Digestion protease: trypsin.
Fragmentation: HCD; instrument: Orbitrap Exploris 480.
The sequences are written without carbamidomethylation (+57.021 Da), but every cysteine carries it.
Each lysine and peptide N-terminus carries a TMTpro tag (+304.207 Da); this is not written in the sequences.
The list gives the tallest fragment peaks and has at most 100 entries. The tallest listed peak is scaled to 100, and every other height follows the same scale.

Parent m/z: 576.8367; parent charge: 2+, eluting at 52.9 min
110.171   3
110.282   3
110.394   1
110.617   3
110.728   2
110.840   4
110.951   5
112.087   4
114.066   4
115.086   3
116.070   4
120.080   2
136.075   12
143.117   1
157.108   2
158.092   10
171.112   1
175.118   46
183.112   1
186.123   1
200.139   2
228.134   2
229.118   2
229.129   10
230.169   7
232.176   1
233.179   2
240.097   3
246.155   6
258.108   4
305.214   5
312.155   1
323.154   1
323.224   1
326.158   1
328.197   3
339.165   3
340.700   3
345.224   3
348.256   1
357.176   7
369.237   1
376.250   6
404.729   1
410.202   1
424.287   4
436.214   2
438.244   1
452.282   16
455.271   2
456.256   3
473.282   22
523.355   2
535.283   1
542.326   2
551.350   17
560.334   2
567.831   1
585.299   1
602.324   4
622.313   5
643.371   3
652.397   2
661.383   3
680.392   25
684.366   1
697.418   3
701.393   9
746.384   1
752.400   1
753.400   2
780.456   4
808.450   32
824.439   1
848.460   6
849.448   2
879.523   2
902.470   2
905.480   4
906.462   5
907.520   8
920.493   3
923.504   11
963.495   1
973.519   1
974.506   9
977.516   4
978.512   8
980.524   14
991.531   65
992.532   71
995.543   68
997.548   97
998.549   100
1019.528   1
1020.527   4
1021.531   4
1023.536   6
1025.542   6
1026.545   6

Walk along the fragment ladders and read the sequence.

The precursor appears at m/z 576.8367 with charge 2+; its neutral mass is 1151.659 Da.

Stepping through the y ions from the C-terminus, beginning from water plus a proton (19.018):
y1 175.118: +156.100 = R
y2 246.155: +71.037 = A
y3 345.224: +99.069 = V
y4 473.282: +128.058 = Q
y5 602.324: +129.042 = E
y6 701.393: +99.069 = V
Between the last y ion and the whole peptide (MH+): 451.27 = F with the terminal +304.21

Start at 1.007 (a proton) and follow the b series from the N-terminus:
b1 452.282: +451.275 = F with the terminal +304.21
b2 551.350: +99.068 = V
b3 680.392: +129.042 = E
b4 808.450: +128.058 = Q
b5 907.520: +99.070 = V
Last b ion to MH+ minus water: 227.14 = a gap that could be A + R, or L/I + N, or Q + V

Spectrum assigned to FVEQVAR (calc. 1151.662 Da).

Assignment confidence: 0.99
Fragment assignments: 112.087 is imm. R-17, 120.080 is imm. F, 157.108 is y(1)-18, 158.092 is y(1)-17, 175.118 is y(1), 229.129 is y(2)-17, 246.155 is y(2), 305.214 is intact tag, 328.197 is y(3)-17, 339.165 is int VEQ-18, 345.224 is y(3), 357.176 is int VEQ, 424.287 is a(1), 452.282 is b(1), 455.271 is y(4)-18, 456.256 is y(4)-17, 473.282 is y(4), 523.355 is a(2), 551.350 is b(2), 567.831 is precursor-18^2, 585.299 is y(5)-17, 602.324 is y(5), 652.397 is a(3), 680.392 is b(3), 684.366 is y(6)-17, 701.393 is y(6), 780.456 is a(4), 808.450 is b(4), 879.523 is a(5), 907.520 is b(5)